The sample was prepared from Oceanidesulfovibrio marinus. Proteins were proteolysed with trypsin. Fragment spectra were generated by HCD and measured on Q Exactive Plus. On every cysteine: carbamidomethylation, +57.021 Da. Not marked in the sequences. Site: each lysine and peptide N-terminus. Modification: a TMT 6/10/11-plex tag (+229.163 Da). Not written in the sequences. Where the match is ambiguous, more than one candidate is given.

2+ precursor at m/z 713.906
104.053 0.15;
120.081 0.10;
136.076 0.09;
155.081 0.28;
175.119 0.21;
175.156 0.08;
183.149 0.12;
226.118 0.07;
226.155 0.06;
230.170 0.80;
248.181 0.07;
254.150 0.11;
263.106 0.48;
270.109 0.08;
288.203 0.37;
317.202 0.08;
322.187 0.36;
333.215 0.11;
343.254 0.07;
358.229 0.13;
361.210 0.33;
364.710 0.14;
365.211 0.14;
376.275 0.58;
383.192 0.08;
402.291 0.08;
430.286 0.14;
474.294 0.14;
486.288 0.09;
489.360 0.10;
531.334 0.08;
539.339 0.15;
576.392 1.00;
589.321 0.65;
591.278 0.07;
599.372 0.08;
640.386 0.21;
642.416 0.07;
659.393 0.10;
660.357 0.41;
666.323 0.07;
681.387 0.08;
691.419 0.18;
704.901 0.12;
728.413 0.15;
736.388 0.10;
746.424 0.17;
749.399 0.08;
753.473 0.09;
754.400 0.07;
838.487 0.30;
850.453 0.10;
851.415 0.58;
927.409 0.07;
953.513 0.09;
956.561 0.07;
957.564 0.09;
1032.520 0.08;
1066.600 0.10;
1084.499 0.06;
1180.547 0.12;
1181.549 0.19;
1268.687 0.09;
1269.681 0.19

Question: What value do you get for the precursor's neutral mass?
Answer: 1425.797 Da, which is the difference m/z − 1.00728 multiplied by 2.

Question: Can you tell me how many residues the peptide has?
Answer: Number of residues: 8.

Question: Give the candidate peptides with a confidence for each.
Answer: MLDFN[Deamidated]SIK
ID confidence: 0.99
Other contenders: none

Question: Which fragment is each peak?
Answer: 104.053 immonium M, 120.081 immonium F, 230.170 intact tag, 333.215 a1+, 361.210 b1+, 376.275 y1+, 474.294 b2+, 489.360 y2+, 576.392 y3+, 589.321 b3+, 691.419 y4+, 704.901 p-H2O++, 736.388 b4+, 838.487 y5+, 851.415 b5+, 953.513 y6+, 1066.600 y7+

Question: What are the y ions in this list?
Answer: y1, y2, y3, y4, y5, y6 and y7.

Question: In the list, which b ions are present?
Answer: b1, b2, b3, b4 and b5.